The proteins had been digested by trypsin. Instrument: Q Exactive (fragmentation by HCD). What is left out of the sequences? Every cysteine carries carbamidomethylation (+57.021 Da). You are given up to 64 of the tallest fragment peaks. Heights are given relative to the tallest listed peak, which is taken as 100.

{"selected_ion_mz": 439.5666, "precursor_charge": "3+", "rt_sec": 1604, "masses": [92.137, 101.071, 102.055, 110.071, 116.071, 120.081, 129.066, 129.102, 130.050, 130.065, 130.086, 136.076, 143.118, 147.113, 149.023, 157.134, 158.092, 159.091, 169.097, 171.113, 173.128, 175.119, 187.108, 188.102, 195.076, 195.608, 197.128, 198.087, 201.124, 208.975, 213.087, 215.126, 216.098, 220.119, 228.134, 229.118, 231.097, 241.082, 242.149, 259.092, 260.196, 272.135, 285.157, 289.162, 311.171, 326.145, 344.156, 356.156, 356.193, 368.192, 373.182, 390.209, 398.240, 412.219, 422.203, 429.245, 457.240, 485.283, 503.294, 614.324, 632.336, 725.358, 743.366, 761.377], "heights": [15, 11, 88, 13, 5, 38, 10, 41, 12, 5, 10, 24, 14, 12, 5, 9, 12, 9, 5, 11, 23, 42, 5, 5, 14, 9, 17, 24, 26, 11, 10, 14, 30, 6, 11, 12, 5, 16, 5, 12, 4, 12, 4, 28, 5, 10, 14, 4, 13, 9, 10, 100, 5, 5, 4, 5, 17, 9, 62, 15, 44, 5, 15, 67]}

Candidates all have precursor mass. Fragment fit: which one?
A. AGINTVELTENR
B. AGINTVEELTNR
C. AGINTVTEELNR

B fits best.

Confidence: 99%
Labelled peaks: 390.209 [y(3)] | 102.055 [Imm-E] | 761.377 [y(6)] | 503.294 [y(4)] | 632.336 [y(5)] | 175.119 [y(1)] | 216.098 [int NT] | 289.162 [y(2)] | 201.124 [int TV] | 198.087 [int NT-H2O] | 173.128 [int TV-CO] | 457.240 [b(5)] | 241.082 [int EE-H2O] | 743.366 [y(6)-H2O] | 614.324 [y(5)-H2O] | 143.118 [int GI-CO] | 356.193 [b(4)] | 158.092 [y(1)-NH3] | 272.135 [y(2)-NH3] | 259.092 [int EE] | 229.118 [int VE] | 101.071 [a(2)] | 171.113 [int GI] | 228.134 [int IN] | 129.066 [b(2)] | 373.182 [y(3)-NH3] | 485.283 [y(4)-H2O] | 195.608 [y(3)^2+] | 242.149 [b(3)] | 429.245 [a(5)] | 188.102 [int NT-CO] | 231.097 [int EE-CO] | 285.157 [int GIN]